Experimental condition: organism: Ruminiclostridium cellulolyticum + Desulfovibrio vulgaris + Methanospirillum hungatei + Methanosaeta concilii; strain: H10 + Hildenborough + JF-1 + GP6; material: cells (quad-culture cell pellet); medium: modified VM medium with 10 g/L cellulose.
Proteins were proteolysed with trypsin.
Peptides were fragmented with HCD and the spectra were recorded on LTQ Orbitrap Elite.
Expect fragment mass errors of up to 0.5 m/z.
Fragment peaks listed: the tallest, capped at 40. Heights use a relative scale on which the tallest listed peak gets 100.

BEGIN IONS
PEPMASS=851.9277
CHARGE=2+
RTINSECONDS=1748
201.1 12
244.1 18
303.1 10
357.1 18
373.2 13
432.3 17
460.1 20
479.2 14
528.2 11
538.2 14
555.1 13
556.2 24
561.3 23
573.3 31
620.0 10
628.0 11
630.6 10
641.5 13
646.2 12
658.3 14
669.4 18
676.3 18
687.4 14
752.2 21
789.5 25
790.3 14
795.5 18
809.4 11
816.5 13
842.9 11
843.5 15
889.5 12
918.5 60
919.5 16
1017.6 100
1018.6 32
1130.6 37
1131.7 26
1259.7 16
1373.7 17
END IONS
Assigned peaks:
432.3 y3
561.3 y4
676.3 y5
789.5 y6
918.5 y7
460.1 y7 2+
1017.6 y8
1130.6 y9
1259.7 y10
630.6 y10 2+
1373.7 y11
687.4 y11 2+
752.2 y12 2+
795.5 y13 2+
201.1 b2
573.3 b5
556.2 b5-NH3
669.4 b6-NH3
842.9 prec-H2O 2+
790.3 y6 M+1
919.5 y7 M+1
1018.6 y8 M+1
1131.7 y9 M+1
Leading candidate: LSENEIVELDEERK (very high, 99%)
Elemental formula: C71H119N19O29
Monoisotopic mass: 1701.8421 Da
Error: -0.7 ppm
Explained intensity: 72%
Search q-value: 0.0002
Source protein: Band 7 protein (Ccel_1361, B8I1B7)
Residues the ladder does not order: E12-K14